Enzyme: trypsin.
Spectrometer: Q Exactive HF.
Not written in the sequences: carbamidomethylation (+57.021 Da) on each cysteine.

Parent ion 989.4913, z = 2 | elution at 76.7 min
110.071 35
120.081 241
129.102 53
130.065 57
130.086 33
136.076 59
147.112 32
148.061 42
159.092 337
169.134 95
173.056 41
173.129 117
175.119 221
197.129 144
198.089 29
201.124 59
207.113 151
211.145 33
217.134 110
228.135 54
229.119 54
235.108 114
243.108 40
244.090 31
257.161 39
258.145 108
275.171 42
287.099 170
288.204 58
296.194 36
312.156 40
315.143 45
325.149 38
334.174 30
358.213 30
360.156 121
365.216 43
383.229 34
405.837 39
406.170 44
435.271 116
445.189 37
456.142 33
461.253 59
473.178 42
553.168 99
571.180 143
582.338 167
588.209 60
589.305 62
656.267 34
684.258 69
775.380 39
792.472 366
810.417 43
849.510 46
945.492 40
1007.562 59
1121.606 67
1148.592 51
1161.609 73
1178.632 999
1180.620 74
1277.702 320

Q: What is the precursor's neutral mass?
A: It is 1976.968 Da, since (m/z − 1.00728) × 2 gives that value.

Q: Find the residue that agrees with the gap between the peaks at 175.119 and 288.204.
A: Observed 113.085, residue mass 113.084, matched to leucine or isoleucine (L/I).

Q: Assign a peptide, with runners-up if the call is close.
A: DGNWDLVGNNTPIFFIR, 99%

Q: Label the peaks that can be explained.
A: 175.119: y1, 288.204: y2, 435.271: y3, 582.338: y4, 792.472: y6, 1007.562: y8, 1121.606: y9, 1178.632: y10, 1277.702: y11, 173.056: b2, 287.099: b3, 473.178: b4, 588.209: b5, 1161.609: y10-NH3, 571.180: b5-NH3, 684.258: b6-NH3, 201.124: int DL-CO, 211.145: int PI, 229.119: int DL, 358.213: int PIF, 120.081: immonium F, 159.092: immonium W

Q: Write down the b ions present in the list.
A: b2, b3, b4 and b5.

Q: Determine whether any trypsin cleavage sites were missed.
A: Zero.